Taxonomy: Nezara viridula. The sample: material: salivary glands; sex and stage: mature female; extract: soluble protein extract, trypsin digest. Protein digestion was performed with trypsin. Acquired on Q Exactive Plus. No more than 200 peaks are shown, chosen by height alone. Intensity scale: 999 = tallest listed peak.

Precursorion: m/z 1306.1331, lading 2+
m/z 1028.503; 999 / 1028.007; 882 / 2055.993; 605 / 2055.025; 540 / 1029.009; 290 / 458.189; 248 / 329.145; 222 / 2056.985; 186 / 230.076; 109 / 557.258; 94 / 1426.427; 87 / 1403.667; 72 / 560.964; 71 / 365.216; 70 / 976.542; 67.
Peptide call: NDVEVPPAVSSLGYLLEEEEMYK 60%
Neutral mass: 2610.252 Da
Peak labels: 1403.667 [y(11)], 2055.025 [y(18)], 1028.007 [y(18)(2+)], 230.076 [b(2) +ND], 329.145 [b(3) +V], 458.189 [b(4) +E], 557.258 [b(5) +V], 365.216 [int VPPA], 1028.503 [y(18)(2+)+i], 1029.009 [y(18)(2+)+2i]